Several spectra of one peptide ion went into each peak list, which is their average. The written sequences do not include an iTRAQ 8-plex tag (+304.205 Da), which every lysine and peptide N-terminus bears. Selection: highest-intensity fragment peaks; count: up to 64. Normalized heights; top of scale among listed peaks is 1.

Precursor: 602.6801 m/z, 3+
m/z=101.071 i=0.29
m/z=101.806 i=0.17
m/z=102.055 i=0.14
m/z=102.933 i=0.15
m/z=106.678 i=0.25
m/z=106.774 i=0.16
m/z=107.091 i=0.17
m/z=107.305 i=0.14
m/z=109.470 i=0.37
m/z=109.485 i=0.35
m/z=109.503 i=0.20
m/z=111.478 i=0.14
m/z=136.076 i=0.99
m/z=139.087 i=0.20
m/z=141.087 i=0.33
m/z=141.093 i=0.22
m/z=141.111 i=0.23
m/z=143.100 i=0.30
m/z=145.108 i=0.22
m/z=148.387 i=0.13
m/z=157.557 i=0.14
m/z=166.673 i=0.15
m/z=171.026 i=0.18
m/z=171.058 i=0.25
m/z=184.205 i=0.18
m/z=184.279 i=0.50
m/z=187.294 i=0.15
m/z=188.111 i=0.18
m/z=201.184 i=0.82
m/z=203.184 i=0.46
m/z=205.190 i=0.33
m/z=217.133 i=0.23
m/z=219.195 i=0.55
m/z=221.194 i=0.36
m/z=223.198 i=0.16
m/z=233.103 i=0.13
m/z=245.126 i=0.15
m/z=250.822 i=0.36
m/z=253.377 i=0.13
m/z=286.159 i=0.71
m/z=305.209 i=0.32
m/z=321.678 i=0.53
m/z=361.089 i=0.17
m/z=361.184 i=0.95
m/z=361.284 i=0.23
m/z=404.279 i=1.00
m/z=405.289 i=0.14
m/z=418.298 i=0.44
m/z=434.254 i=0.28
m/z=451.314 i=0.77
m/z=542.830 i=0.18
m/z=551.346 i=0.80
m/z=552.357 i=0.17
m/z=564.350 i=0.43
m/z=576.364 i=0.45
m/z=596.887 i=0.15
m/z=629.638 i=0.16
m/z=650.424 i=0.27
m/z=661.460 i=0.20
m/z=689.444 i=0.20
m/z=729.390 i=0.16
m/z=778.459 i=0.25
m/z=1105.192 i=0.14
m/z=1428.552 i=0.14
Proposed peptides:
* VFVQEGIYDK: 99%
Modifications: only the fixed ones | Monoisotopic mass: 1805.0185 Da | Bonds covered: 6 of 9 | Protein match: Aldehyde dehydrogenase family 2 member C4 (ALDH2C4, Q56YU0) | Organism: Arabidopsis thaliana
Annotation:
404.279: b1
136.076: Y immonium
551.346: b2
451.314: y1
305.209: tag ion
101.071: Q immonium
650.424: b3
778.459: b4
552.357: b2 isotope
729.390: y3
405.289: b1 isotope
102.055: E immonium

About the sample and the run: This sample is of Arabidopsis thaliana origin. Peptide fragmentation: HCD.